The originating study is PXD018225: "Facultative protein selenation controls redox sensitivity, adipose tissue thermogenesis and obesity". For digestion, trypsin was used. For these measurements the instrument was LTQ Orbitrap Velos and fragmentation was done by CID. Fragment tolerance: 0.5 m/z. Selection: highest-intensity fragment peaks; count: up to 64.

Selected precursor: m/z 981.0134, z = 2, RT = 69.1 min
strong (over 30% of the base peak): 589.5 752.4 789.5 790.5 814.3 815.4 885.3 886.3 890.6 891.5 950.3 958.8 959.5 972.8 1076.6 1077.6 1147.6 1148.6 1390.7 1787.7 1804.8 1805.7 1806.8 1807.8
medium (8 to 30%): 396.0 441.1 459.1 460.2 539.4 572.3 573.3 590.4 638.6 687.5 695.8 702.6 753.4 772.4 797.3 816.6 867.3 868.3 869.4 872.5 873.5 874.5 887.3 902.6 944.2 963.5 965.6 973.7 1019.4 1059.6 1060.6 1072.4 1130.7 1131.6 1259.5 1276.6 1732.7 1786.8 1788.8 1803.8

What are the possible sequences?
{"C(nem)TELNQAWTSLGK(tmt)R": 0.99}

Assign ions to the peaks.
y3: 589.5
y4: 702.6
y5: 789.5
y6: 890.6
y7: 1076.6
y8: 1147.6
y9++: 638.6
y11++: 752.4
y13: 1732.7
b3: 459.1
b6: 814.3
b7: 885.3
b10: 1259.5
b13: 1786.8
y5-NH3: 772.4
y6-H2O: 872.5
y7-NH3: 1059.6
y8-NH3: 1130.7
b3-H2O: 441.1
b6-NH3: 797.3
b7-H2O: 867.3
b7-NH3: 868.3
b4 or y3-NH3: 572.3
parent-NH3++: 972.8
y3 isotope: 590.4
b7-NH3 isotope: 869.4
b7 isotope: 886.3
y7-NH3 isotope: 1060.6

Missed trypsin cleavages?
The peptide has 1, after K13.

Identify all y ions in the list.
y3, y4, y5, y6, y7, y8, y9, y11 and y13.

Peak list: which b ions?
b3, b6, b7, b10 and b13.

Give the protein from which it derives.
Spectrin alpha chain, non-erythrocytic 1 (Sptan1, P16546), residues 1314 to 1327.